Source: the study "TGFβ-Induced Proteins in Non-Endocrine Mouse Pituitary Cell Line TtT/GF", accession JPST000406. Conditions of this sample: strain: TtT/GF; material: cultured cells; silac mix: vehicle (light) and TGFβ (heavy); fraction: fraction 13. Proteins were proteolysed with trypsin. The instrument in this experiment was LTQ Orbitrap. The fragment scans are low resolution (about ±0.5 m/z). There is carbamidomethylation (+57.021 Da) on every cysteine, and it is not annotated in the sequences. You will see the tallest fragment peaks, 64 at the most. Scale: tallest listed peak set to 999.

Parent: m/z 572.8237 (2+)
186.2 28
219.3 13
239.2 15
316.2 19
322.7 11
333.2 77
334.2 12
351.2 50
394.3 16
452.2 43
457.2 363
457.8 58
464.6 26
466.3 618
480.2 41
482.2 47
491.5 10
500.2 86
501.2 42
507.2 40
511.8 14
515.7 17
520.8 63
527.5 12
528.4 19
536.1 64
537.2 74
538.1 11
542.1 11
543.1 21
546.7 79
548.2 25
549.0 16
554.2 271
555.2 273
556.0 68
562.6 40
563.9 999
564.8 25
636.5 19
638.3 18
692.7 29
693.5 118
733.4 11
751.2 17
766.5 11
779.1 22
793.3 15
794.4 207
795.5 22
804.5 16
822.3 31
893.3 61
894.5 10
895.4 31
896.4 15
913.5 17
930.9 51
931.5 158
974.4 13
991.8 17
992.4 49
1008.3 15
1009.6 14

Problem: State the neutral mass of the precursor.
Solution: First m/z − 1.00728, then × 2: 1143.633 Da.

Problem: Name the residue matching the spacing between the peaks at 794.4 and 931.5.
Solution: Gap: 137.1 | Match: histidine (H) | Residue mass: 137.1

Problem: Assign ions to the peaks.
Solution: 693.5 y7 | 794.4 y8 +T | 931.5 y9 +H | 466.3 y9^2 | 351.2 b3 +NVH | 452.2 b4 +T | 822.3 b8 | 893.3 b9 +A | 992.4 b10 +V | 457.2 y9-H2O^2 | 333.2 b3-H2O | 186.2 a2 | 563.9 p-H2O^2 | 795.5 y8 iso1 | 894.5 b9 iso1

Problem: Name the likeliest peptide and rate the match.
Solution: NVHTGELAAVK(+6)
Estimated probability: 99%

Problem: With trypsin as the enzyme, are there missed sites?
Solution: Zero.

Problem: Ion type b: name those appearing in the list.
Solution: b3, b4, b8, b9 and b10.

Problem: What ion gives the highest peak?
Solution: What appears at m/z 563.9 is p-H2O^2, namely the whole peptide after loss of water.